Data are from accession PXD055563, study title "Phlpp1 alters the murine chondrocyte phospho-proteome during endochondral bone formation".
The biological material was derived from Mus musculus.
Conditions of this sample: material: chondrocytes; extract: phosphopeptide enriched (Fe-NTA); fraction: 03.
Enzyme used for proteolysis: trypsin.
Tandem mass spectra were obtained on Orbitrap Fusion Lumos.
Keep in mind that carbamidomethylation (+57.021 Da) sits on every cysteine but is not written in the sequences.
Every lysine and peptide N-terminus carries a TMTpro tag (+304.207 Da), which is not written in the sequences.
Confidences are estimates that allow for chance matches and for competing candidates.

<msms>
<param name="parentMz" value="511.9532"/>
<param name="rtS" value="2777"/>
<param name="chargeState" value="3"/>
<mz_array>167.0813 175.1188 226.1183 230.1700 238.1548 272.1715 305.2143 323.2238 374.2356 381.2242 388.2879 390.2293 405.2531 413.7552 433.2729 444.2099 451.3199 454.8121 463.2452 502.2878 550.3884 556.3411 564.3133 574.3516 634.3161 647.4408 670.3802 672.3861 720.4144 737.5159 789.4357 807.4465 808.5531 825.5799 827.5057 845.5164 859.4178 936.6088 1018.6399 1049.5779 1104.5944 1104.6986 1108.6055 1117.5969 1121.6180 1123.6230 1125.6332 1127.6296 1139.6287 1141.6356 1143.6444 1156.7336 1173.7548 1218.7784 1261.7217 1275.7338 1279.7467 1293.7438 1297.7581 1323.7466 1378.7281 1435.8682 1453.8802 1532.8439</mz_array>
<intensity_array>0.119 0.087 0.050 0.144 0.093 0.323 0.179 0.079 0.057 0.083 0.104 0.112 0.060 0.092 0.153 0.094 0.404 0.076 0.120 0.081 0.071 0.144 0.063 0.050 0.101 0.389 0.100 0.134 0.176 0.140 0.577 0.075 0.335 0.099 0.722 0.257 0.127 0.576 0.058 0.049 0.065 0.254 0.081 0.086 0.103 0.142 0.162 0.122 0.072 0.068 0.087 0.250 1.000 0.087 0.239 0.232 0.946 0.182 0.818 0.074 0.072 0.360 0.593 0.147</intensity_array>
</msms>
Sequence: QMRS[Phospho]PVK
Assignment confidence: 0.90
Other possibilities: -
Modified residues: phosphorylation on S4 | Elemental formula: C51[13C]14H115N14[15N]4O19PS | Calculated mass: 1532.8395 Da | Protein: Histone-lysine N-methyltransferase ASH1L (Ash1l, Q99MY8) | Protein positions: 894-900 | Protein's organism: Mus musculus | Precursor neutral mass: 1532.838 Da | Residues whose order the peaks leave open: none
What each peak is: 305.2143 [tag ion]; 433.2729 [b1]; 444.2099 [b4^2]; 451.3199 [y1]; 550.3884 [y2]; 564.3133 [b2]; 647.4408 [y3]; 720.4144 [b3]; 789.4357 [b4-H3PO4]